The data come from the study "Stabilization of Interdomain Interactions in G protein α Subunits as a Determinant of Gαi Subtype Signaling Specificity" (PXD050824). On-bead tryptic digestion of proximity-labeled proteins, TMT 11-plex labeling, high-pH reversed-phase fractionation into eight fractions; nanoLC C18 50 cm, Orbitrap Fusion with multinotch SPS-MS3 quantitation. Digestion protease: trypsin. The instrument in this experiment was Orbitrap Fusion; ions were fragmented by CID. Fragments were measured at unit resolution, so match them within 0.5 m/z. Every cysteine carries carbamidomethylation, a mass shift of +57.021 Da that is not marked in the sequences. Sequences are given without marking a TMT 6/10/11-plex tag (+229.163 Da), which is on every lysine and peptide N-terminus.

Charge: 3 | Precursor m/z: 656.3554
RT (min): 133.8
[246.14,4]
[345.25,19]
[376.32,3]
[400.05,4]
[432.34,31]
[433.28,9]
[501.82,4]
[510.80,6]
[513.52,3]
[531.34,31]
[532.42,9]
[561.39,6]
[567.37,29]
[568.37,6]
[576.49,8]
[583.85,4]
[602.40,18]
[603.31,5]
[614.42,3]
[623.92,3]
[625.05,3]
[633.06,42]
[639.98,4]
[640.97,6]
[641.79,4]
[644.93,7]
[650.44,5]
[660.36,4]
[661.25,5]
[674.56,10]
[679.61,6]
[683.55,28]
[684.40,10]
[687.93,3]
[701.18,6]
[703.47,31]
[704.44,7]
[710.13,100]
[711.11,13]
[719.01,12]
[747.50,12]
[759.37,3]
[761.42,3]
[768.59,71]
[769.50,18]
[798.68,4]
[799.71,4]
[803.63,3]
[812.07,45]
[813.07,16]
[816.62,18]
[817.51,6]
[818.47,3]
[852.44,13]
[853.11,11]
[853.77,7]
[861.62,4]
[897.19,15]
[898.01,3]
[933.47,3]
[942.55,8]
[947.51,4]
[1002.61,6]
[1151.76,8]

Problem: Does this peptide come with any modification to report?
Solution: No, nothing to report.

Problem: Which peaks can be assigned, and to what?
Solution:
246.14	y2 +AR
345.25	y3 +V
432.34	y4 +S
531.34	y5 +V
602.40	y6 +A
703.47	y7 +T
816.62	y8 +L
947.51	y9 +M
561.39	b3 +TVM
660.36	b4 +V
761.42	b5 +T
933.47	b7 +GD
510.80	b8++ +S
1151.76	b9 +M
576.49	b9++
633.06	b10++ +L
683.55	b11++ +T
719.01	b12++ +A
768.59	b13++ +V
812.07	b14++ +S
861.62	b15++ +V
897.19	b16++ +A
501.82	b8-H2O++
567.37	b9-H2O++
623.92	b10-H2O++
674.56	b11-H2O++
710.13	b12-H2O++
852.44	b15-H2O++
433.28	y4 M+1
532.42	y5 M+1
603.31	y6 M+1
704.44	y7 M+1
817.51	y8 M+1

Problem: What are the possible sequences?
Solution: TVMVTGDSMLTAVSVAR [99%]

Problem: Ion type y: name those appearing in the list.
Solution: y2, y3, y4, y5, y6, y7, y8 and y9.